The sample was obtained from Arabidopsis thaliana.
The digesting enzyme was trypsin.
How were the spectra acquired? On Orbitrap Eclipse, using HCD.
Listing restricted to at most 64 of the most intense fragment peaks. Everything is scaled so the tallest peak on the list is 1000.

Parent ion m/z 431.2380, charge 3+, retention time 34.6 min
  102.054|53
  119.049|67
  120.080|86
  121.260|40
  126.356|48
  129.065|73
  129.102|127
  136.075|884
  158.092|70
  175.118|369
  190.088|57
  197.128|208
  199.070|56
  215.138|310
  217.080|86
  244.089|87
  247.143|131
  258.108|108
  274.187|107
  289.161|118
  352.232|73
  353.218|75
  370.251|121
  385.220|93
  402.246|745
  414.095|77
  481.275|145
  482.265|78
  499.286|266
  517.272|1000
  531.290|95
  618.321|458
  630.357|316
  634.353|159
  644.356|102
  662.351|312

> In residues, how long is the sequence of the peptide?
It has 10 residues.

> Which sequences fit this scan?
1. KLQEYLDQVR, 99%

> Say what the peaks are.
{"175.118": "y1", "274.187": "y2", "402.246": "y3", "517.272": "y4", "630.357": "y5", "499.286": "b4", "662.351": "b5", "158.092": "y1-17", "385.220": "y3-17", "352.232": "b3-18", "353.218": "b3-17", "481.275": "b4-18", "482.265": "b4-17", "634.353": "a5", "258.108": "QE internal", "102.054": "immonium E", "136.075": "immonium Y"}